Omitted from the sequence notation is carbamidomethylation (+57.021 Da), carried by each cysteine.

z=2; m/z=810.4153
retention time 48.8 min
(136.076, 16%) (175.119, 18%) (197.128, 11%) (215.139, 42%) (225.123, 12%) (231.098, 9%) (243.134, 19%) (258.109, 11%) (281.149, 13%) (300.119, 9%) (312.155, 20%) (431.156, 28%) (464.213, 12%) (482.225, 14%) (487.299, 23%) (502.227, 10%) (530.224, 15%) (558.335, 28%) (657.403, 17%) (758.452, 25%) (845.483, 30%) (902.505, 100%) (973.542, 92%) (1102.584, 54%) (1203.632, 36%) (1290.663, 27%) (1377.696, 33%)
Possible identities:
* ELSSTEAGSTVAGAALR - 0.99
Molecular formula: C66H114N20O27; Calculated mass: 1618.8162 Da; Mass error: -0.1 ppm; Taxon: Homo sapiens; Observed mass: 1618.816 Da; Order taken from the database: E1-L2, G13-L16
Peak identities: 175.119 y_1, 487.299 y_5, 558.335 y_6, 657.403 y_7, 758.452 y_8, 845.483 y_9, 902.505 y_10, 973.542 y_11, 1102.584 y_12, 1203.632 y_13, 1290.663 y_14, 1377.696 y_15, 243.134 b_2, 225.123 b_2-H2O, 312.155 b_3-H2O, 215.139 a_2, 231.098 int. TE, 258.109 int. EAG

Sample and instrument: The sample analysed here came from Homo sapiens. Recorded for this sample: clinical group: histologically normal; time: adult; material: B cells; extract: basic reversed-phase peptide fractionation; method: basic reversed-phase fractionation, LTQ Orbitrap Elite; fraction: 01. Digestion: trypsin. Peptide fragmentation: HCD.